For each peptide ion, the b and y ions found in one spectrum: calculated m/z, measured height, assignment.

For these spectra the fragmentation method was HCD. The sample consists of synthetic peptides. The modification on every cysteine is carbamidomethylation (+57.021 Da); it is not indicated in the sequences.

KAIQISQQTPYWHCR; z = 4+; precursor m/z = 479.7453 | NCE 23
* 175.119 -> 3 = y1
* 200.139 -> 2 = b2
* 221.145 -> 10 = b4++
* 277.687 -> 6 = b5++
* 306.806 -> 4 = y6+++
* 313.223 -> 10 = b3
* 321.203 -> 45 = b6++
* 329.648 -> 3 = y4++
* 335.150 -> 8 = y2
* 385.232 -> 3 = b7++
* 411.179 -> 4 = y5++
* 425.861 -> 3 = y9+++
* 441.282 -> 90 = b4
* 449.261 -> 5 = b8++
* 454.872 -> 8 = y10+++
* 459.706 -> 100 = y6++
* 472.209 -> 24 = y3
* 499.785 -> 7 = b9++
* 510.229 -> 78 = y7++
* 554.366 -> 70 = b5
* 574.259 -> 47 = y8++
* 638.288 -> 34 = y9++
* 641.398 -> 18 = b6
* 658.288 -> 20 = y4
* 681.804 -> 59 = y10++
* 738.346 -> 4 = y11++
* 769.457 -> 13 = b7
* 821.351 -> 8 = y5
* 918.404 -> 39 = y6
* 1019.452 -> 9 = y7

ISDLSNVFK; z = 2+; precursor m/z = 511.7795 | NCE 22
* 147.113 -> 4 = y1
* 201.123 -> 46 = b2
* 294.181 -> 6 = y2
* 316.150 -> 15 = b3
* 393.250 -> 1 = y3
* 411.721 -> 2 = y7++
* 429.234 -> 5 = b4
* 455.237 -> 3 = y8++
* 507.293 -> 5 = y4
* 594.325 -> 26 = y5
* 707.409 -> 17 = y6
* 729.378 -> 2 = b7
* 822.436 -> 92 = y7
* 876.446 -> 2 = b8
* 909.468 -> 100 = y8

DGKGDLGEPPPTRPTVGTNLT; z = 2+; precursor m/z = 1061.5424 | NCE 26
* 301.151 -> 6 = b3
* 358.172 -> 4 = b4
* 473.199 -> 17 = b5
* 586.283 -> 13 = b6
* 643.305 -> 7 = b7
* 675.872 -> 5 = y13++
* 772.347 -> 100 = b8
* 802.430 -> 5 = y8
* 809.415 -> 8 = b16++
* 869.400 -> 8 = b9
* 888.450 -> 5 = b18++
* 945.471 -> 10 = b19++
* 958.532 -> 2 = y9
* 975.518 -> 4 = y19++
* 1002.013 -> 31 = b20++
* 1004.029 -> 26 = y20++
* 1156.632 -> 5 = y11
* 1253.685 -> 8 = y12
* 1350.738 -> 65 = y13

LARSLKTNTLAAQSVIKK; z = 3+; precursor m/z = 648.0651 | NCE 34
* 147.113 -> 46 = y1
* 185.128 -> 11 = b2
* 275.208 -> 53 = y2
* 341.230 -> 14 = b3
* 385.748 -> 15 = b7++
* 388.292 -> 35 = y3
* 422.766 -> 5 = y8++
* 428.262 -> 9 = b4
* 442.769 -> 13 = b8++
* 479.308 -> 24 = y9++
* 487.360 -> 8 = y4
* 493.293 -> 17 = b9++
* 541.346 -> 53 = b5
* 549.835 -> 14 = b10++
* 574.392 -> 21 = y5
* 585.354 -> 17 = b11++
* 620.872 -> 11 = b12++
* 669.441 -> 48 = b6
* 684.902 -> 11 = b13++
* 702.451 -> 12 = y6
* 728.418 -> 13 = b14++
* 770.488 -> 12 = b7
* 773.488 -> 44 = y7
* 777.952 -> 10 = b15++
* 844.525 -> 100 = y8
* 884.531 -> 18 = b8
* 957.609 -> 36 = y9
* 985.579 -> 6 = b9
* 1058.657 -> 16 = y10
* 1169.700 -> 8 = b11
* 1240.737 -> 5 = b12